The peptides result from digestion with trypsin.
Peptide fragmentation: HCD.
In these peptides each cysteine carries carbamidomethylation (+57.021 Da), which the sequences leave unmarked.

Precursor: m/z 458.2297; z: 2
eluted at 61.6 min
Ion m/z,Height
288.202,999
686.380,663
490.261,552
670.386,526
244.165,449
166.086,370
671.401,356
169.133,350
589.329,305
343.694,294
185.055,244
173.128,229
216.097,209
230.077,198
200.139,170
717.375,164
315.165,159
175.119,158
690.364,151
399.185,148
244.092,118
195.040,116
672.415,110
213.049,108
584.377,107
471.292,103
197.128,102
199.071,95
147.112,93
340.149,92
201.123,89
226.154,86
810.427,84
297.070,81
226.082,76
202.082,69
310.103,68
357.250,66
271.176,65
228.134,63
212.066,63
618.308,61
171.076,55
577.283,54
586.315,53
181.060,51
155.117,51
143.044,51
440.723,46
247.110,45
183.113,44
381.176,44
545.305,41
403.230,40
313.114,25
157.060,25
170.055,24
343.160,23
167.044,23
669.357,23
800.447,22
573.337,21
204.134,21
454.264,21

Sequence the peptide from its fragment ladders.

With a charge of 2+, the precursor at m/z 458.2297 amounts to 914.445 Da as a neutral molecule.

Stepping through the y ions from the C-terminus, beginning from water plus a proton (19.018):
y1 175.119: +156.101 = R
y2 288.202: +113.083 = L/I
y3 403.230: +115.028 = D
y4 490.261: +87.031 = S
y5 589.329: +99.068 = V
y6 686.380: +97.051 = P
From the last y ion to the intact peptide (MH+): 229.07 = a mass that would fit D + N

So far the sequence reads [gap 229.07]PVSDLR, with masses in place of the unread parts. Each L may be isoleucine.

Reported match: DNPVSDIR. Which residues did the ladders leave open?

DN accounts for the 229.07 gap (calc. 229.070).
Whole peptide: calculated 914.446 Da, measured 914.445.

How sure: firm
Assigned peaks:
175.119	y1
202.082	a2
212.066	b2-H2O
213.049	b2-NH3
230.077	b2
271.176	y2-NH3
288.202	y2
310.103	b3-NH3
343.694	y6^2+
399.185	int. PVSD
403.230	y3
490.261	y4
589.329	y5
669.357	y6-NH3
686.380	y6
Further peaks fit a co-eluting peptide: NESINLPK [z=2] - y1 147.112, b2 244.092, y2 244.165, y3 357.250, y4 471.292, y5 584.377, y7 800.447